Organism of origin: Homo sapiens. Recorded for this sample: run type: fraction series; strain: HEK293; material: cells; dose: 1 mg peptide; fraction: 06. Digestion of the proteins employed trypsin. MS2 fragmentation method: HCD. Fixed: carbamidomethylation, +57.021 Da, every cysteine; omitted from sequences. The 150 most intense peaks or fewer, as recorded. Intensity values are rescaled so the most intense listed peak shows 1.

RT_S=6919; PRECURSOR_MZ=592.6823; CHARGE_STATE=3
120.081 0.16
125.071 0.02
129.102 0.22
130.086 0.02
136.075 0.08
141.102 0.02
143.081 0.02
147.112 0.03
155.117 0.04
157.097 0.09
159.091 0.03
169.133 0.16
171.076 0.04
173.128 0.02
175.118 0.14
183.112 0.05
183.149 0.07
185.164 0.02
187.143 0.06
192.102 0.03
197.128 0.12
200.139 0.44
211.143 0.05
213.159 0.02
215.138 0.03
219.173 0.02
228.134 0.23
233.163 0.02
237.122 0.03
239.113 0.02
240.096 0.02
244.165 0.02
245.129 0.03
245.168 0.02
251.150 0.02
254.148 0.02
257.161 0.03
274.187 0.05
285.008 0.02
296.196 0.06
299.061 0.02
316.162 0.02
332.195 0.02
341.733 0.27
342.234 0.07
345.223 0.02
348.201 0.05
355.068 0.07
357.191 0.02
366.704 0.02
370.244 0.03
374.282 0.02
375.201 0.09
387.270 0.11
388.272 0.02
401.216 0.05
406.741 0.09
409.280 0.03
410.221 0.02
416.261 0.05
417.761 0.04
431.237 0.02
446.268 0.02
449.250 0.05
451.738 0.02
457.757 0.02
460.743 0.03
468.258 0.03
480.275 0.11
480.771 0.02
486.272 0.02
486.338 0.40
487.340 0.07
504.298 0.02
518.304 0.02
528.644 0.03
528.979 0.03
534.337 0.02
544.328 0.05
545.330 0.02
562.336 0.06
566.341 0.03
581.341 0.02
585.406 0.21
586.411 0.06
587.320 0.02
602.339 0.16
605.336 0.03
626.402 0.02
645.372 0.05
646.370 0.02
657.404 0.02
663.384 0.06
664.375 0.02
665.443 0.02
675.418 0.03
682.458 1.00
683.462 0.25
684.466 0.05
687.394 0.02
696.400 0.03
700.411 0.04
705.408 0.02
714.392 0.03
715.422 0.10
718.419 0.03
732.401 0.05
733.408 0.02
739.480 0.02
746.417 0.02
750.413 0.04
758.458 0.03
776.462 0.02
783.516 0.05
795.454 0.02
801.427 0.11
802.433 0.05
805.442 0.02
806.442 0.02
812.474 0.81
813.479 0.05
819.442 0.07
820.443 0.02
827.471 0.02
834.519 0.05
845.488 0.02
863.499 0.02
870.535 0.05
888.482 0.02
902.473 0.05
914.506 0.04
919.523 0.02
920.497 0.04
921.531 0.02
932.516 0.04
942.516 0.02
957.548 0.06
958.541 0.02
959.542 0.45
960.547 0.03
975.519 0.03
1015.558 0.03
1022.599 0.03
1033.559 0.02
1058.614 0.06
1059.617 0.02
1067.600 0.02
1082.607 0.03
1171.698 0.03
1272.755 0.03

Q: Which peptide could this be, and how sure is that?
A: (+43.01)-LPLHTLTSSTPVVLVR, probability 0.99

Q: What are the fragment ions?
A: 682.458 (y6) | 486.338 (y4) | 341.733 (y6 2+) | 683.462 (y6 13C) | 129.102 (a1) | 585.406 (y5) | 175.118 (y1) | 387.270 (y3) | 157.097 (b1) | 487.340 (y4 13C) | 342.234 (y6 2+ 13C) | 296.196 (int(PVV)) | 562.336 (int(PLHTL)) | 663.384 (int(PLHTLT)) | 586.411 (y5 13C) | 1058.614 (y10) | 870.535 (y8) | 449.250 (int(PLHT)) | 684.466 (y6 13C2) | 348.201 (int(PLH)) | 274.187 (y2) | 700.411 (b6-H2O) | 409.280 (int(PVVL)) | 605.336 (b5) | 257.161 (y2-NH3) | 370.244 (y3-NH3) | 1272.755 (y12) | 1171.698 (y11) | 975.519 (b9-H2O) | 696.400 (y13-H2O 2+) | 718.419 (b6) | 254.148 (b2) | 1059.617 (y10 13C) | 388.272 (y3 13C) | 888.482 (b8-H2O) | 705.408 (y13 2+)